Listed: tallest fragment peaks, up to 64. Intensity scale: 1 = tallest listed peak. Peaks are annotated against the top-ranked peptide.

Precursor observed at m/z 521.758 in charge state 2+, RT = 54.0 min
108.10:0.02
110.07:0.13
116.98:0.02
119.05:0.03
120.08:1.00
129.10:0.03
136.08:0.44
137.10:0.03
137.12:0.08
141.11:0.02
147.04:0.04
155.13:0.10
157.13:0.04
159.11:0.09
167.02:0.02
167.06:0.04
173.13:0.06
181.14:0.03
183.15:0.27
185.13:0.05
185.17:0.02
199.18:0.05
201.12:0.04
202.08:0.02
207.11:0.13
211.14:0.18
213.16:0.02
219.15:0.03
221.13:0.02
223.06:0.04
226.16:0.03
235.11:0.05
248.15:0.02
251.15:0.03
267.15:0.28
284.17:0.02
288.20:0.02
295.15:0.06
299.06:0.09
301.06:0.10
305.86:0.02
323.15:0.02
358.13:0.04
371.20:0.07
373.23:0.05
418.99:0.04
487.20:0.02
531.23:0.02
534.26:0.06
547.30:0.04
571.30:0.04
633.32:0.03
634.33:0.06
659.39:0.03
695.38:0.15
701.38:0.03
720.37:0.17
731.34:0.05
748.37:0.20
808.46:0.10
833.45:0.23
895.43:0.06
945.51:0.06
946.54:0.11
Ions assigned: 120.08 [imm F]; 137.12 [y1-H2O]; 155.13 [y1]; 226.16 [y2]; 267.15 [a2]; 295.15 [b2]; 373.23 [y3]; 547.30 [y5]; 634.33 [y6]; 731.34 [y7-NH3]; 748.37 [y7]
Match: FFNSSSFAK[+8.0142] - fairly confident
Modifications: a heavy SILAC label on K9 | Cleavages seen: 6 of 8

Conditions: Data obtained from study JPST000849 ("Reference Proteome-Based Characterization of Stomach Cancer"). Sampled organism(s): Homo sapiens. The sample: strain: SNU-1; material: cells; health: stomach cancer; fraction: fraction 7. Digestion enzyme: trypsin. The peptide ions were fragmented by HCD; the mass spectrometer was Q Exactive.